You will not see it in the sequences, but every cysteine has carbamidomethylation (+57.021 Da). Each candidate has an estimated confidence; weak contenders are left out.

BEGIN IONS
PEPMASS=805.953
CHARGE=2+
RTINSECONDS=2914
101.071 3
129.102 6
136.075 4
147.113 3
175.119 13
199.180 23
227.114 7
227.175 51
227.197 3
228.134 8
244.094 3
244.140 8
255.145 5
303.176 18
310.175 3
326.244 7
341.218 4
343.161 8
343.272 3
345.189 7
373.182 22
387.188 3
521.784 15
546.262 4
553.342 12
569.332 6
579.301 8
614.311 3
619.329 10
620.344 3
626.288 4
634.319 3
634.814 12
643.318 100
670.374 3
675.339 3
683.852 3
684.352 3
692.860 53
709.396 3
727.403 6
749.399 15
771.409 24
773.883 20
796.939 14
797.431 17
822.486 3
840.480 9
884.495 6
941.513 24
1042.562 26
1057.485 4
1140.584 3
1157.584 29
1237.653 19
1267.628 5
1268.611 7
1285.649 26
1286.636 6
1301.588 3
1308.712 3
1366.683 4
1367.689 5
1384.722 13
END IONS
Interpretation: LLVQDTGLKPNEQR, probability 90%
Mods: none; Elemental formula: C69H119N21O23; Theoretical neutral mass: 1609.8788 Da; Share of listed intensity explained: 78%; Neutral mass: 1609.891 Da
Labelled peaks: y1 at 175.12, y2 at 303.18, y4 at 546.26, y5 at 643.32, y6 at 771.41, y7 at 884.50, y8 at 941.51, y9 at 1042.56, y9^2 at 521.78, y10 at 1157.58, y10^2 at 579.30, y11 at 1285.65, y12 at 1384.72, y12^2 at 692.86, y13^2 at 749.40, b2 at 227.18, b3 at 326.24, b5 at 569.33, b6 at 670.37, b7 at 727.40, b8 at 840.48, b12 at 1308.71, y5-NH3 at 626.29, y11-H2O at 1267.63, y11-NH3 at 1268.61, y11-H2O^2 at 634.32, y11-NH3^2 at 634.81, y12-NH3 at 1367.69, y12-H2O^2 at 683.85, y12-NH3^2 at 684.35, b7-H2O at 709.40, a2 at 199.18, precursor-H2O^2 at 796.94, precursor-NH3^2 at 797.43, VQ internal at 228.13, QD internal at 244.09, LVQ internal at 341.22, VQD internal at 343.16, DTGL internal at 387.19, Imm-Q at 101.07

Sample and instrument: Species of origin: Marchantia polymorpha. Sample conditions: run type: fraction series; material: thallus with rhizoids; pooled conditions: Tak-1, Tak-2, Mpfer-1, Mpmri-1; extract: strong cation exchange fractionation; fraction: SCX fraction 8. The digestion used trypsin. Which instrument and fragmentation? Q Exactive Plus and HCD.